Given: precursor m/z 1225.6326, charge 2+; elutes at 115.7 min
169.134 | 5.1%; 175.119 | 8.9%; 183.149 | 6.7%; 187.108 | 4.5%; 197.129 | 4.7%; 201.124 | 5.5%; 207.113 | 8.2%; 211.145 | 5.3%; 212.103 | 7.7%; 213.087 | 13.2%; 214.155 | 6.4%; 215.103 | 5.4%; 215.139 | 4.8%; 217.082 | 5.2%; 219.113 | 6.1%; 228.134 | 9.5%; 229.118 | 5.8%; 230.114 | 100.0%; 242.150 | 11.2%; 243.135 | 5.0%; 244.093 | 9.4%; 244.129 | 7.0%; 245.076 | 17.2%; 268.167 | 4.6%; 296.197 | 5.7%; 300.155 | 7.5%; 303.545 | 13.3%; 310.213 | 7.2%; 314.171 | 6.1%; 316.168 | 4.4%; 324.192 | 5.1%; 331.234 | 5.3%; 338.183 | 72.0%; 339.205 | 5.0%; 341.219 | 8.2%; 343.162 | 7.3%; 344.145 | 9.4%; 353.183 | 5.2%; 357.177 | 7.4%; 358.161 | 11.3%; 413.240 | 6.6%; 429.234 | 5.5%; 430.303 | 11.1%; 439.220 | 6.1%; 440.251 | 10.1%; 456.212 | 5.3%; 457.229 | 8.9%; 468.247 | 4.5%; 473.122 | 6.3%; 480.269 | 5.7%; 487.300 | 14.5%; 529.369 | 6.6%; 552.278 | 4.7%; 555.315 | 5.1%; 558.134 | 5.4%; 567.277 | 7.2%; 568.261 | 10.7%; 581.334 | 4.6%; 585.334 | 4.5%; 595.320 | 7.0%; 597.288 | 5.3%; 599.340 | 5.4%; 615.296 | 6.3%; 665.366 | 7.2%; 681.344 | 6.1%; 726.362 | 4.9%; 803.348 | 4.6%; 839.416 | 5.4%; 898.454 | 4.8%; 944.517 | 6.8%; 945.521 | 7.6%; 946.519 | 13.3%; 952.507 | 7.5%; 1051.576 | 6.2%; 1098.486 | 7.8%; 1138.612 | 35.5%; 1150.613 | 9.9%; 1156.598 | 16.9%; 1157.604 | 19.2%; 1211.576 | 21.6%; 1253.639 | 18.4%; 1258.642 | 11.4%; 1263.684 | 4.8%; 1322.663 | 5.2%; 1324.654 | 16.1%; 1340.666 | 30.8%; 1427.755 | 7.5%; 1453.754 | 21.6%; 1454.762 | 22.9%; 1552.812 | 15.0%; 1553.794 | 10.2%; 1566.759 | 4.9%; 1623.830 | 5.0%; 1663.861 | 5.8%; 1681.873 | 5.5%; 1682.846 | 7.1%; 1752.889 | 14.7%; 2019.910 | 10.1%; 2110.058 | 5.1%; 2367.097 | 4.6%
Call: QLVDEIAEVLSN(+0.98)SVSTVIVDYR
Probability correct: 99%
Mods: deamidation on N12
Chemical formula: C107H176N26O39
Precursor mass error: -3.3 ppm
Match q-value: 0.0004
Source protein: Large ribosomal subunit protein uL10 (rplJ, P66048)
Organism: Staphylococcus aureus
Fragment ions:
- 338.183: y2
- 1138.612: y10
- 1340.666: y12
- 1454.762: y13 M+1
- 1453.754: y13
- 1253.639: y11
- 1552.812: y14
- 1752.889: y16
- 358.161: int DEI
- 242.150: b2
- 568.261: b5-NH3
- 344.145: int VDE
- 175.119: y1
- 457.229: int LVDE
- 341.219: b3
- 952.507: y8
- 300.155: int AEV
- 665.366: y5
- 567.277: b5-H2O
- 413.240: int IAEV
- 214.155: a2
- 1051.576: y9
- 439.220: b4-NH3
- 681.344: b6-NH3
- 314.171: int EIA
- 1663.861: y15-H2O
- 1681.873: y15
- 429.234: int EVLS
- 1322.663: y12-H2O
- 2110.058: y19
- 324.192: b3-NH3
- 898.454: b8
- 552.278: y4

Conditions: Material from Staphylococcus aureus was analysed. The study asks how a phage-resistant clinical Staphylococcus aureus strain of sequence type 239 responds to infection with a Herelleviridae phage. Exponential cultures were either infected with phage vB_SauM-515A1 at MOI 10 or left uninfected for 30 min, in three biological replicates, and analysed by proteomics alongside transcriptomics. Recorded for this sample: strain: SA191REV (sequence type 239); material: cells; medium: LB. Digestion protease: trypsin. Analysis was carried out on Q Exactive HF.